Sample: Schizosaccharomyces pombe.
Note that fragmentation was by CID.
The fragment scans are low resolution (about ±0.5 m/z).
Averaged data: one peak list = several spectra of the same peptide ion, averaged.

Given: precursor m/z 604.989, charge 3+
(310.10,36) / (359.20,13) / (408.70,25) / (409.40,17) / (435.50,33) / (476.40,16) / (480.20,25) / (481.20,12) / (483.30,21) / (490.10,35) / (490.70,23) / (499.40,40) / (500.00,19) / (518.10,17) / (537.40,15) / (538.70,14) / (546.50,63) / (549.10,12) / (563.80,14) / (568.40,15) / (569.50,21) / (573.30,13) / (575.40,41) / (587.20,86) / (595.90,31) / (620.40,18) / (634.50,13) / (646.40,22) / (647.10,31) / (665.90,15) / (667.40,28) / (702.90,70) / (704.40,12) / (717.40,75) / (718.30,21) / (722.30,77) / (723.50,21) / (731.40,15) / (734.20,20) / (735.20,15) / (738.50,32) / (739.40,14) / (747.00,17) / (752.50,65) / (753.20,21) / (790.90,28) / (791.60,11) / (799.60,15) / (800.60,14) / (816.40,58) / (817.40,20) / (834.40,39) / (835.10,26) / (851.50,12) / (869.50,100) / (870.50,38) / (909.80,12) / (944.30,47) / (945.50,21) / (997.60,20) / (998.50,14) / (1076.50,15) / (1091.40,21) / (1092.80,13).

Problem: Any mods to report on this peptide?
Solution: No, none to report.

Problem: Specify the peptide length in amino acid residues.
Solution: Peptide length = 16 residues.

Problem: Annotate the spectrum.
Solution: 310.10 = y2; 408.70 = b8^2+; 480.20 = y4; 483.30 = b5; 499.40 = y8^2+; 537.40 = b10-H2O^2+; 546.50 = b10^2+; 646.40 = b6; 665.90 = y11^2+; 667.40 = b12^2+; 702.90 = b13^2+; 717.40 = b7; 718.30 = b7 iso1; 722.30 = y6; 752.50 = b14^2+; 816.40 = b8; 817.40 = b8 iso1; 834.40 = b15^2+; 869.50 = y7; 870.50 = y7 iso1; 944.30 = b9; 997.60 = y8; 998.50 = y8 iso1; 1091.40 = b10

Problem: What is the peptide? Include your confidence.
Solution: APNTVYAVQFLEAVYK
Confidence in the match: very strong
Competing matches: none close

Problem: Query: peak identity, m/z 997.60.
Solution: Identity of m/z 997.60: y8 - the last 8 residues (QFLEAVYK), charge 1+.